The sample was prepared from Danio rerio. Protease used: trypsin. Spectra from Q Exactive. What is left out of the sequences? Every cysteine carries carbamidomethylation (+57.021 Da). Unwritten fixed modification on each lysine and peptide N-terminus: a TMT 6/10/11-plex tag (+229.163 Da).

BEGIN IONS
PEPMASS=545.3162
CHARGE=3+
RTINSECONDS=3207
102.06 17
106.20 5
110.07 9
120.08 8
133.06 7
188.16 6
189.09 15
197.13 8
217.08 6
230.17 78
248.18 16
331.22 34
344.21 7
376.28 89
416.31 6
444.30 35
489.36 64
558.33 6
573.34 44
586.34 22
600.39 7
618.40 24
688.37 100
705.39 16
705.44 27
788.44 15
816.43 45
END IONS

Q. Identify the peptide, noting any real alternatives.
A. TLEDQLSEIK, near certain, 99%

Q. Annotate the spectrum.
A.
- 376.28: y1
- 489.36: y2
- 618.40: y3
- 705.44: y4
- 331.22: b1
- 444.30: b2
- 573.34: b3
- 688.37: b4
- 816.43: b5
- 600.39: y3-H2O
- 344.21: y4-H2O++
- 416.31: a2
- 788.44: a5
- 189.09: internal SE-CO
- 217.08: internal SE
- 102.06: imm E
- 230.17: tag ion

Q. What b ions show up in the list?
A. b1, b2, b3, b4 and b5.

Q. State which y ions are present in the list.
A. y1, y2, y3 and y4.

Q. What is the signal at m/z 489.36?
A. m/z 489.36: y2, the last 2 residues (IK), charge 1+.